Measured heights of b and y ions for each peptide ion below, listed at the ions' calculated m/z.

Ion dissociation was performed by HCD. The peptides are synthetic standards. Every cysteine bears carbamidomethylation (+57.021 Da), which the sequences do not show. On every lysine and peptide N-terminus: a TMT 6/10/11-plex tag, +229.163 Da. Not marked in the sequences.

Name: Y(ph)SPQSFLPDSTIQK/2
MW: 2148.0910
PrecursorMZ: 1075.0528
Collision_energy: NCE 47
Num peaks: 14
376.276 60 y1
473.200 100 b1
504.334 39 y2
560.232 60 b2
617.418 12 y3
657.285 4 b3
718.466 4 y4
785.343 27 b4
805.498 10 y5
872.375 7 b5
920.525 2 y6
1017.578 8 y7
1019.444 6 b6
1132.528 4 b7

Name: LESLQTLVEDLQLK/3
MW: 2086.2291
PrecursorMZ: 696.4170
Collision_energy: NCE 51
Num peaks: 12
343.254 26 b1
376.276 62 y1
472.297 58 b2
489.360 34 y2
559.329 100 b3
617.418 9 y3
672.413 56 b4
730.502 4 y4
800.472 44 b5
845.529 2 y5
901.519 14 b6
974.572 1 y6

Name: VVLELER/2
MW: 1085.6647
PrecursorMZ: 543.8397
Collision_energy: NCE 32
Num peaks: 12
175.119 100 y1
304.162 2 y2
329.239 39 b1
417.246 43 y3
428.307 23 b2
541.391 28 b3
546.288 7 y4
659.372 15 y5
670.434 97 b4
758.441 45 y6
783.518 48 b5
912.560 64 b6

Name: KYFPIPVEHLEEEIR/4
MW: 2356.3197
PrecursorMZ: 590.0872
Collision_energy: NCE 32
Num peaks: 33
175.119 8 y1
288.203 27 y2
294.218 3 b1^2
375.749 8 b2^2
417.246 4 y3
449.284 41 b3^2
463.241 28 y7^2
497.810 6 b4^2
523.978 39 b9^3
527.762 6 y8^2
546.288 12 y4
554.352 100 b5^2
561.673 10 b10^3
602.878 4 b6^2
604.687 12 b11^3
625.822 17 y10^2
647.701 11 b12^3
652.413 31 b7^2
675.331 47 y5
682.364 2 y11^2
690.715 20 b13^3
716.934 73 b8^2
728.410 2 b14^3
730.891 2 y12^2
750.491 1 b2
785.463 5 b9^2
788.415 44 y6
897.560 3 b3
925.474 15 y7
1054.516 9 y8
1107.697 8 b5
1153.585 3 y9
1250.638 7 y10